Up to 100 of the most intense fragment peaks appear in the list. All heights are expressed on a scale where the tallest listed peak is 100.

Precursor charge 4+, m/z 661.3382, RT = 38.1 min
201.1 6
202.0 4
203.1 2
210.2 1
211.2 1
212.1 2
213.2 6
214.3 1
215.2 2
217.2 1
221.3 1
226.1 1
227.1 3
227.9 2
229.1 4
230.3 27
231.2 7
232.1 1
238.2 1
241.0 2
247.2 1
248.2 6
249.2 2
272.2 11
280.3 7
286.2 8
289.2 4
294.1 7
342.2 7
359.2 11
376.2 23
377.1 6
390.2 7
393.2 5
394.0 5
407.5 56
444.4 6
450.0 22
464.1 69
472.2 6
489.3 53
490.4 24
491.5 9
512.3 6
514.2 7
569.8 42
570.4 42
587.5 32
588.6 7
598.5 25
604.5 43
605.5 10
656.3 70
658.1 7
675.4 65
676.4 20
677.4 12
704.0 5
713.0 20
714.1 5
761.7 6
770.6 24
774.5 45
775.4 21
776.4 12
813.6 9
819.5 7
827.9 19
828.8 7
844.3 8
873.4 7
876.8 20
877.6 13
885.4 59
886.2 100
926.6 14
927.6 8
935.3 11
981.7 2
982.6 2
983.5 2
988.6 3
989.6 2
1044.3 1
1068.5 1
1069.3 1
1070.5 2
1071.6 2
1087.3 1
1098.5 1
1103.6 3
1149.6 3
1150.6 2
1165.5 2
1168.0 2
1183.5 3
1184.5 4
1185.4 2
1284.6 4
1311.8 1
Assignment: [TMT6plex]-K[TMT6plex]PELPDGDNDDDVVADISNR - confident
Chemical formula: C105[13C]8H182N28[15N]2O42 | Monoisotopic mass: 2641.3237 Da | Matched intensity: 57% | Backbone bonds with an ion: 15 of 19 | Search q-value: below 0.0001 | Protein's organism: Mus musculus | Order not shown by the fragments: P2-E3, P5-D6, D8-N9, N19-R20
Annotated peaks:
m/z 272.2: y2-NH3
m/z 289.2: y2
m/z 359.2: y3-NH3
m/z 376.2: y3
m/z 377.1: y3+i
m/z 407.5: b3^2
m/z 464.1: b4^2
m/z 472.2: y4-NH3
m/z 489.3: y4
m/z 569.8: b6^2
m/z 587.5: b1
m/z 588.6: b1+i
m/z 598.5: b7^2
m/z 604.5: y5
m/z 605.5: y5+i
m/z 675.4: y6
m/z 676.4: y6+i
m/z 713.0: b9^2
m/z 770.6: b10^2
m/z 774.5: y7
m/z 775.4: y7+i
m/z 813.6: b3
m/z 827.9: b11^2
m/z 873.4: y8
m/z 885.4: b12^2
m/z 926.6: b4
m/z 927.6: b4+i
m/z 935.3: b13^2
m/z 988.6: y9
m/z 989.6: y9+i
m/z 1103.6: y10

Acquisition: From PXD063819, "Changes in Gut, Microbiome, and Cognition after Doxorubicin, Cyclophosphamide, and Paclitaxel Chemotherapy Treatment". The biological material was derived from Mus musculus. Proteins were cut into peptides with trypsin. Spectra from Orbitrap Eclipse. Expect fragment mass errors of up to 0.5 m/z.